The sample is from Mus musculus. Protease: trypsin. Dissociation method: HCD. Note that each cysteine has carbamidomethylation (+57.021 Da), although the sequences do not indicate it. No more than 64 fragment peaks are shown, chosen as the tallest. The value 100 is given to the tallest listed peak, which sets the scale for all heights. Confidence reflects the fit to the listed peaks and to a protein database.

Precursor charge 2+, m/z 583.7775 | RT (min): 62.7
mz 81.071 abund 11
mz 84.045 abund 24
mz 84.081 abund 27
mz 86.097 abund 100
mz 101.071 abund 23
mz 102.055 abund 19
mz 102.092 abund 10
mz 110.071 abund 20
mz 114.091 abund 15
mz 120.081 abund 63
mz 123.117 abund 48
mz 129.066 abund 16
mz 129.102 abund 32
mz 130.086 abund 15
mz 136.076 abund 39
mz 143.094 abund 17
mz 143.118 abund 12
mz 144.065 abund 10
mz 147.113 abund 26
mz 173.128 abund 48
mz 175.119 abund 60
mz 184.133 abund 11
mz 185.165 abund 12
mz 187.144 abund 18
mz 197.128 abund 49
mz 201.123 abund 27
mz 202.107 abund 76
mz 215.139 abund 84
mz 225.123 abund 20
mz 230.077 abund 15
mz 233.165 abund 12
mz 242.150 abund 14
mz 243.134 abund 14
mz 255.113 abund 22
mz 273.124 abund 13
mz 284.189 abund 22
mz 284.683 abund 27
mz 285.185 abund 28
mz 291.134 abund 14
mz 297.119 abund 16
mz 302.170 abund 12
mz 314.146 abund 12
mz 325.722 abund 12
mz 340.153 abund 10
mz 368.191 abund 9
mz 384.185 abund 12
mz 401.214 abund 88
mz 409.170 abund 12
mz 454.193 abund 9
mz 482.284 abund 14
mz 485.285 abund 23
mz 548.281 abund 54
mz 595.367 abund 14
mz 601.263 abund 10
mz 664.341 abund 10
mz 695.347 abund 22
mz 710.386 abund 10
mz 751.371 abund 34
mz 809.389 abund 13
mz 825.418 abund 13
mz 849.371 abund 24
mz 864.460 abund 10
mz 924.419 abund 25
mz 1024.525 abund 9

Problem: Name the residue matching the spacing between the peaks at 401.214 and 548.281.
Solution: gap=147.067; residue=phenylalanine (F); residue mass=147.068

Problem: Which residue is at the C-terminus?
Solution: Arginine (R)

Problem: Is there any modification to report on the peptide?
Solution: No.

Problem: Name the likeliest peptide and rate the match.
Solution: EIDNFFPER (very strong)

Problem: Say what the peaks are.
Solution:
- 86.097: imm. L/I
- 401.214: y3
- 215.139: a2
- 120.081: imm. F
- 175.119: y1
- 548.281: y4
- 924.419: y7
- 84.045: imm. E-H2O
- 695.347: y5
- 225.123: b2-H2O
- 102.055: a1
- 243.134: b2
- 809.389: y6
- 384.185: y3-NH3
- 601.263: b5-H2O
- 340.153: b3-H2O
- 454.193: b4-H2O

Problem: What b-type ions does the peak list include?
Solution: b2.